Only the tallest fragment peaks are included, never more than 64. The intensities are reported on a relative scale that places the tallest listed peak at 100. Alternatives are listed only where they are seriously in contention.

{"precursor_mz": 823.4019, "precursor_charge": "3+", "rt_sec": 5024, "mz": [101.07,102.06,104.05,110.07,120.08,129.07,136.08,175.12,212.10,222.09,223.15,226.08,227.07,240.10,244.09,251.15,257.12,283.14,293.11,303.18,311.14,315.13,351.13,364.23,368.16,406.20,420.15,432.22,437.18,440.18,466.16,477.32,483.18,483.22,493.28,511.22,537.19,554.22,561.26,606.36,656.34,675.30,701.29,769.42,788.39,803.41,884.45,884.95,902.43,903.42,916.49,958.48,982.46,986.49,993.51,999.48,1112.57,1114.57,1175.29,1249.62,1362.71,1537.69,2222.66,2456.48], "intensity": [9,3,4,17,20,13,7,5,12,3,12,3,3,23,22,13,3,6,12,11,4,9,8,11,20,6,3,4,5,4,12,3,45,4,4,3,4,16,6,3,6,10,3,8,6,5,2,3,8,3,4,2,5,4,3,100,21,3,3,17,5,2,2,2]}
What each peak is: 175.12 y1, 303.18 y2, 432.22 y3, 561.26 y4, 675.30 y5, 788.39 y6, 902.43 y7, 999.48 y8, 1112.57 y9, 1249.62 y10, 1362.71 y11, 884.45 y14²⁺, 993.51 y16²⁺, 483.18 b4, 554.22 b5, 701.29 b6, 982.46 y8-NH3, 240.10 b2-H2O, 368.16 b3-H2O, 466.16 b4-NH3, 537.19 b5-NH3, 102.06 a1, 212.10 internal PN, 223.15 internal LH-CO, 226.08 internal QN(-nh3), 244.09 internal NE, 251.15 internal LH, 257.12 internal QQ, 283.14 internal FY-CO, 293.11 internal YE, 311.14 internal FY, 364.23 internal ILH, 406.20 internal YEI, 440.18 internal FYE, 477.32 internal ILHL, 493.28 internal EILH, 511.22 internal AFYE, 101.07 immonium Q, 110.07 immonium H, 120.08 immonium F, 136.08 immonium Y, 884.95 y14²⁺+i
What it could be:
1. EQQN(-nh3)AFYEILHLPNLNEEQR (55%)
2. EQQ(-nh3)NAFYEILHLPNLNEEQR (20%)
Measured neutral mass: 2467.184 Da

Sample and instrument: The sample was obtained from Mus musculus. Digestion of the proteins employed trypsin. The mass spectrometer used was Q Exactive HF, with HCD as the fragmentation method.